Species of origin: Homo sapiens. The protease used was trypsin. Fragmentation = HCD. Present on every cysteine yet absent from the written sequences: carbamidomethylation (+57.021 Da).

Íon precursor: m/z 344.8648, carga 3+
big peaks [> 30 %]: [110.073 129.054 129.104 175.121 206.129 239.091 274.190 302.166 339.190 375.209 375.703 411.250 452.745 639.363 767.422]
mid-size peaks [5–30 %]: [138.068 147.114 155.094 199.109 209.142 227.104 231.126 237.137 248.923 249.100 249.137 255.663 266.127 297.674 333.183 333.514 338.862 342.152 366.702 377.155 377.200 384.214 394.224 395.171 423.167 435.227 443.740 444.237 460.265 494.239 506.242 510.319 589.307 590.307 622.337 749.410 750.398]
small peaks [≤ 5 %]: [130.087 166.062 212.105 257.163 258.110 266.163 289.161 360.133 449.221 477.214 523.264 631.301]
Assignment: KHQEVHVR
Certainty: very high
Close rivals: none in contention
Mods: none
Elemental formula: C44H73N17O12
Error: +9.8 ppm
Explained intensity: 70%
Cleavages seen: 7 of 7
Precursor neutral mass: 1031.573 Da
Peak annotations: Imm-H (110.073); y1 (175.121); y3++ (206.129); internal VH-CO (209.142); internal VH (237.137); b2-NH3 (249.137); y4++ (255.663); y2-NH3 (257.163); internal QE (258.110); internal HQ (266.127); b2 (266.163); y2 (274.190); y7+++ (302.166); precursor-H2O+++ (338.862); precursor-NH3+++ (339.190); y6-H2O++ (375.209); y6-NH3++ (375.703); b3-NH3 (377.200); y6++ (384.214); b3 (394.224); internal HQE (395.171); y3 (411.250); y7-H2O++ (443.740); y7-NH3++ (444.237); y7++ (452.745); internal HQEV (494.239); b4-NH3 (506.242); y4 (510.319); b4 (523.264); b5 (622.337); y5 (639.363); y6-H2O (749.410); y6-NH3 (750.398); y6 (767.422)